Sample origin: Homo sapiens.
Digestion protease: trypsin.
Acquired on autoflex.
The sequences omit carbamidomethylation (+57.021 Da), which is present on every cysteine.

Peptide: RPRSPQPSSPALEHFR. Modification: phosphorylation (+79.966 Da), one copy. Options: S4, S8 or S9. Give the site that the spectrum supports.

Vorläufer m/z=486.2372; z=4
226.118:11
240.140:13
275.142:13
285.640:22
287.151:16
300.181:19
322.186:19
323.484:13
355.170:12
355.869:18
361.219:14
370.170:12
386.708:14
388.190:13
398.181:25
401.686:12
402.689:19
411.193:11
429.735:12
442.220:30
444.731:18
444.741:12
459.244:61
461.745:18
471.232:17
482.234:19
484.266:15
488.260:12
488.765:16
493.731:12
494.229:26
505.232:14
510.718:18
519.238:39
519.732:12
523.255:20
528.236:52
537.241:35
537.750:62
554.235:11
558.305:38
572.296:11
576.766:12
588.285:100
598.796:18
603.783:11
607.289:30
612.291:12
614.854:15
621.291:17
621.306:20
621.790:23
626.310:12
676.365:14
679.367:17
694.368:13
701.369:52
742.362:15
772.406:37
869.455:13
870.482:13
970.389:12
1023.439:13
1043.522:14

Localized to S4: RPRS[+79.9663]PQPSSPALEHFR. Agreement with b6^2 at 401.686 and y9 at 1043.522 is found for S4 but not for S8. The ion evidence from b6^2 at 401.686, b8^2 at 493.731 and y9 at 1043.522 matches a modified S4 and not a modification on S9.

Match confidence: 0.99
Ion assignments: 226.12 -> int(PQ), 285.64 -> y4-H2O^2, 322.19 -> y2, 386.71 -> y6^2, 401.69 -> b6^2, 442.22 -> y3-NH3, 444.74 -> b8-H3PO4^2, 459.24 -> y3, 461.75 -> precursor-H3PO4^4, 488.26 -> b9-H3PO4^2, 493.73 -> b8^2, 528.24 -> b9-H2O^2, 537.24 -> b9^2, 572.30 -> b11-H3PO4^2, 576.77 -> b10-H2O^2, 588.29 -> y4, 612.29 -> b11-H2O^2, 621.29 -> b11^2, 621.79 -> b11^2 iso1, 626.31 -> y11-NH3^2, 701.37 -> y5, 772.41 -> y6, 869.46 -> y7, 1043.52 -> y9